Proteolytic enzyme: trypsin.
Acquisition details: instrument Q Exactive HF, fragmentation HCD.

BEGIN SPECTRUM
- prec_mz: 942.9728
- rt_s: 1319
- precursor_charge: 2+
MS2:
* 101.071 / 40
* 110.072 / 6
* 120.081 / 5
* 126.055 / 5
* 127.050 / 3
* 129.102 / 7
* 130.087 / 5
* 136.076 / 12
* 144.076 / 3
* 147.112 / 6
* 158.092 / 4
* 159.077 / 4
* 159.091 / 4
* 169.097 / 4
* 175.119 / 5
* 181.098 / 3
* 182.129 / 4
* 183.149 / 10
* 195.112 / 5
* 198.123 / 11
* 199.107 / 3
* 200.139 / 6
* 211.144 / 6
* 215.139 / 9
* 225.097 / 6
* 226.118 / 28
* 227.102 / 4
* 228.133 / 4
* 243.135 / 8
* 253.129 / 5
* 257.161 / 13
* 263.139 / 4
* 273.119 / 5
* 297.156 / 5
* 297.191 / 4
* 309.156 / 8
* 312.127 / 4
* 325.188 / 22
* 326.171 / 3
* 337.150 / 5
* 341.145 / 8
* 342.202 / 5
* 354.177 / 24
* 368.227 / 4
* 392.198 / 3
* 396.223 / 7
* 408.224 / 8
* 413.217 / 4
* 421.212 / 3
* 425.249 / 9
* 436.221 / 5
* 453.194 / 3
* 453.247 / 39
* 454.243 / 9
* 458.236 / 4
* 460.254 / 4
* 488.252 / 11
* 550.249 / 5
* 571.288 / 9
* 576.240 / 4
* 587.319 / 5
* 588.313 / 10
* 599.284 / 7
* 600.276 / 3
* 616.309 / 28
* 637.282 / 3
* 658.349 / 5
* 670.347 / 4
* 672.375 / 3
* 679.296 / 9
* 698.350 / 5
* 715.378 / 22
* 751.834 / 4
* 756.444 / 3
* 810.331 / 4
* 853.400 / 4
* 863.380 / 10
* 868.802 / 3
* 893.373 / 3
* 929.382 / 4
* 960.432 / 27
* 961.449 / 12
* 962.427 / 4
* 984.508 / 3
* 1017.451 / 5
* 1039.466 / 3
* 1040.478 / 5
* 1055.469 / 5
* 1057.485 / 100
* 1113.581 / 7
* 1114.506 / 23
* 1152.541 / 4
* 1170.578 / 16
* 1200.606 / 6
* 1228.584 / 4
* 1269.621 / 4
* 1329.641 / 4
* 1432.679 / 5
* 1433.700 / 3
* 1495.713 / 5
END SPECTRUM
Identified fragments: 147.11 [y1]; 637.28 [y5]; 863.38 [y7]; 960.43 [y8]; 1057.49 [y9]; 1170.58 [y10]; 226.12 [b2]; 354.18 [b3]; 453.25 [b4]; 616.31 [b5]; 715.38 [b6]; 129.10 [y1-H2O]; 130.09 [y1-NH3]; 1039.47 [y9-H2O]; 337.15 [b3-NH3]; 436.22 [b4-NH3]; 599.28 [b5-NH3]; 698.35 [b6-NH3]; 101.07 [a1]; 198.12 [a2]; 425.25 [a4]; 588.31 [a5]; 183.15 [int LP-CO]; 195.11 [int PP]; 199.11 [int PE-CO]; 200.14 [int QV-CO]; 211.14 [int LP]; 227.10 [int PE]; 228.13 [int QV]; 263.14 [int VY]; 325.19 [int PQV]; 453.19 [int PPEE]; 488.25 [int PQVY]; 550.25 [int PPPEE]; 587.32 [int PQVYV]; 679.30 [int PPPEEE]; 136.08 [Y immonium]
Proposed sequence: [Carbamidomethyl]-APQVYVLPPPEEEMTK
Probability: 65%
Measured neutral mass: 1883.931 Da